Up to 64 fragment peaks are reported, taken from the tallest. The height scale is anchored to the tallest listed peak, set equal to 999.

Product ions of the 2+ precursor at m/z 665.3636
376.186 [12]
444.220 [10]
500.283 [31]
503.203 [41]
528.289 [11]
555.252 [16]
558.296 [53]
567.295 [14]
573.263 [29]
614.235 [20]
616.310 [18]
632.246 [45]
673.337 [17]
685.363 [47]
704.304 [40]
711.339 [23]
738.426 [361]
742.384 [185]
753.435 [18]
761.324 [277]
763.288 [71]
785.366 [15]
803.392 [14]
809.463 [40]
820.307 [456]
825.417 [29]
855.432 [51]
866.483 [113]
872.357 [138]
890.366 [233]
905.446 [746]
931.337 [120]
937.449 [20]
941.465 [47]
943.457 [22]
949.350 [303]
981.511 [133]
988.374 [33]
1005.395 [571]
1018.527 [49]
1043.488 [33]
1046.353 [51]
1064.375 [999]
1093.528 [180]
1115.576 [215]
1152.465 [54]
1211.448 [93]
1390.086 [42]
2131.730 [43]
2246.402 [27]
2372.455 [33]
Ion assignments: {"y8": 905.446, "y10": 1115.576, "y7": 742.384, "y10^2": 558.296, "y9": 1018.527, "y6": 685.363, "y4": 500.283, "internal PIYGGQ": 616.310, "y8-H2O^2": 444.220}
Best candidate: TLPIYGGQPIDR - 0.99
Modifications: none
Chemical formula: C60H96N16O18
Calculated mass: 1328.7089 Da
Explained intensity: 22%
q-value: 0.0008
From protein: ATP-dependent RNA helicase CshA (CD630_07610, Q189V7)
Protein positions: 104-115
Observed mass: 1328.713 Da

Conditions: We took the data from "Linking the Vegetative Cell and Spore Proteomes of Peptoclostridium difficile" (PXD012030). The origin of the sample is Clostridioides difficile 630. The study compares the proteomes of Peptoclostridium difficile vegetative cells and spores. 15N-labelled vegetative cells are mixed with unlabelled spores for relative quantification of proteins shared or specific to each cell form. Sample conditions: strain: 630; method: 15N metabolic labelling; ZIC-HILIC fractionation; nanoLC FT-ICR MS/MS. Proteolysis: trypsin.